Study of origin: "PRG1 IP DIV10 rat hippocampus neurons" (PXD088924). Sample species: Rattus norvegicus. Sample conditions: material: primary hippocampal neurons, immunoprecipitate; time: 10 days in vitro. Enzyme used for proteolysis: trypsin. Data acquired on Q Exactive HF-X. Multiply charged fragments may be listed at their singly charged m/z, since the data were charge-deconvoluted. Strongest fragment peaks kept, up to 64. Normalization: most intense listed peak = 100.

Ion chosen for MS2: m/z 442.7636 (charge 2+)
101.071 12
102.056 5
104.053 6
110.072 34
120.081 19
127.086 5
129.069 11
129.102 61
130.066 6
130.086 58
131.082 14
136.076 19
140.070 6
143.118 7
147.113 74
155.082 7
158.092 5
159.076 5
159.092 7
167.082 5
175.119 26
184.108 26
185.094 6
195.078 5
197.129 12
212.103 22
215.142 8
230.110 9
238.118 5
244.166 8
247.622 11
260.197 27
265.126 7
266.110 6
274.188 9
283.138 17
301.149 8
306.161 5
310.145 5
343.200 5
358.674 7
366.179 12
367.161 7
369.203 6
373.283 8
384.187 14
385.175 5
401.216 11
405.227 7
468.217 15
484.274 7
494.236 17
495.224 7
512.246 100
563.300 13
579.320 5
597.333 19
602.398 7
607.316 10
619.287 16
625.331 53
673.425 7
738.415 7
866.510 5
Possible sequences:
#1 SAANPALLK [60%]
Precursor neutral mass: 883.513 Da
Peak labels: 512.246 b6, 147.113 y1, 129.102 y1-18, 130.086 y1-17, 625.331 b7, 260.197 y2, 212.103 b3-18, 597.333 a7, 494.236 b6-18, 283.138 internal ANP, 131.082 a2, 607.316 b7-18, 230.110 b3, 373.283 y3, 495.224 b6-17, 738.415 b8, 159.076 b2